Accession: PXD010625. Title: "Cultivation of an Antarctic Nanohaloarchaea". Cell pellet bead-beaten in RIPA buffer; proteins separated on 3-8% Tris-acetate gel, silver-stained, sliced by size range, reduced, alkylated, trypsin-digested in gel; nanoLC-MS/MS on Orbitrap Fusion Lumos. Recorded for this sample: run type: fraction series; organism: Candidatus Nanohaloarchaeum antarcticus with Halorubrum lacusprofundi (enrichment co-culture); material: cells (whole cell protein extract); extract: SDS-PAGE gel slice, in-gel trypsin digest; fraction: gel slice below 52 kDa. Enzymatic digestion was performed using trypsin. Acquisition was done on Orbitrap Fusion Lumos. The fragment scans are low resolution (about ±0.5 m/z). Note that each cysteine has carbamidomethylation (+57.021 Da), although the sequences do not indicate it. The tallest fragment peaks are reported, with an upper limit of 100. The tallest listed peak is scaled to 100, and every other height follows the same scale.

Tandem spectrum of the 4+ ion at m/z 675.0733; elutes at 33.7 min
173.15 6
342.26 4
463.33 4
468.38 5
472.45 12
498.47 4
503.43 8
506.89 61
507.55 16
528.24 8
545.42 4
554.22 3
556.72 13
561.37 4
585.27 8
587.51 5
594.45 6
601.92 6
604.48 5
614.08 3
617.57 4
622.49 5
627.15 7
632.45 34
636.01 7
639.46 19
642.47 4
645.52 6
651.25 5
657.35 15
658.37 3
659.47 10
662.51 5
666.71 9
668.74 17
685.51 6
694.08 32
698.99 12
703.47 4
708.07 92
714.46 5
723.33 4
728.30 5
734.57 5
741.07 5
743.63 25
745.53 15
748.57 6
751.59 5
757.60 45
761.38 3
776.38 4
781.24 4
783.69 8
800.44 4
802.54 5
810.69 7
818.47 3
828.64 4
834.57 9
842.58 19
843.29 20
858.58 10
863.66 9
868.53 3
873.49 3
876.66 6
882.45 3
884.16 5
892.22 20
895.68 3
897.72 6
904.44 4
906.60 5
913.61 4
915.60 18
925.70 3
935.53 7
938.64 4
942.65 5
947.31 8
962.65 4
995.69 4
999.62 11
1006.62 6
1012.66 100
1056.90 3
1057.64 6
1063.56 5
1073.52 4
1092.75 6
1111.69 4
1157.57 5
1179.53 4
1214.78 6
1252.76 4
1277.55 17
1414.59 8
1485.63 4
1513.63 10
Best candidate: TAPDEADGEERYDHVPGLLEQLSR
Match confidence: 0.99
Mods: none
Molecular formula: C114H177N33O43
Share of listed intensity explained: 34%
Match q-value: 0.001
Neutral mass: 2696.264 Da
Order taken from the database: T1-A2, D4-E5, G8-E9, E10-H14, Q21-R24
Assigned peaks: b2 173.15 | y4 503.43 | y9^2 506.89 | b6 585.27 | y5 632.45 | y17^3 666.71 | y6 745.53 | b15-H2O^2 834.57 | b15^2 843.29 | y7 858.58 | b16^2 892.22 | y15^2 906.60 | y8 915.60 | y17^2 999.62 | y9 1012.66 | y19^2 1092.75 | y10 1111.69 | y21^2 1214.78